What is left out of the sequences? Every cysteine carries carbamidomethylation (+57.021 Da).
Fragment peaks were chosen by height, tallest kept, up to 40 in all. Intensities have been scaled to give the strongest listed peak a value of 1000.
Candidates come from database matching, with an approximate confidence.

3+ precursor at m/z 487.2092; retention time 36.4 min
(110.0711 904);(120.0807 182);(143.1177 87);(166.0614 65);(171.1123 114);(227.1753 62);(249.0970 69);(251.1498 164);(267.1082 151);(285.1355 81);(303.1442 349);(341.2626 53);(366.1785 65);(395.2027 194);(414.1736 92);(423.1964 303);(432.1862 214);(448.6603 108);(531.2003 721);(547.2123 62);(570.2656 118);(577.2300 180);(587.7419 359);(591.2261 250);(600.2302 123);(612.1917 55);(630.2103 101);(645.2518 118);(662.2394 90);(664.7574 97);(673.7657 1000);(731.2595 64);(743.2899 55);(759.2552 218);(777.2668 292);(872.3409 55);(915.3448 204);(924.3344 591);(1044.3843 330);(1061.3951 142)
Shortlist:
- LGDIHFDDDEHF | 99%
Modified residues: none
Elemental formula: C65H86N16O23
Precursor error: +0.4 ppm
Matched intensity: 76%
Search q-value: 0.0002
Observed mass: 1458.606 Da
Order not shown by the fragments: H11-F12
Peak identities:
(110.0711 904) = imm H;(120.0807 182) = imm F;(143.1177 87) = a2;(166.0614 65) = ?;(171.1123 114) = b2;(227.1753 62) = ?;(249.0970 69) = internal EH-H2O;(251.1498 164) = internal IH;(267.1082 151) = internal EH;(285.1355 81) = y2-H2O;(303.1442 349) = y2;(341.2626 53) = ?;(366.1785 65) = internal DIH;(395.2027 194) = ?;(414.1736 92) = y3-H2O;(423.1964 303) = internal GDIH;(432.1862 214) = y3;(448.6603 108) = ?;(531.2003 721) = y8^2;(547.2123 62) = y4;(570.2656 118) = ?;(577.2300 180) = ?;(587.7419 359) = y9^2;(591.2261 250) = ?;(600.2302 123) = ?;(612.1917 55) = ?;(630.2103 101) = ?;(645.2518 118) = y10^2;(662.2394 90) = y5;(664.7574 97) = y11-H2O^2;(673.7657 1000) = y11^2;(731.2595 64) = ?;(743.2899 55) = ?;(759.2552 218) = y6-H2O;(777.2668 292) = y6;(872.3409 55) = ?;(915.3448 204) = ?;(924.3344 591) = y7;(1044.3843 330) = ?;(1061.3951 142) = y8

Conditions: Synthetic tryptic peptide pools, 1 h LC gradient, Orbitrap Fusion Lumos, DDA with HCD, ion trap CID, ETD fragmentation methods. Conditions of this sample: run type: standard; material: synthetic tryptic peptide pool. These are HCD spectra. The peptides are synthetic standards.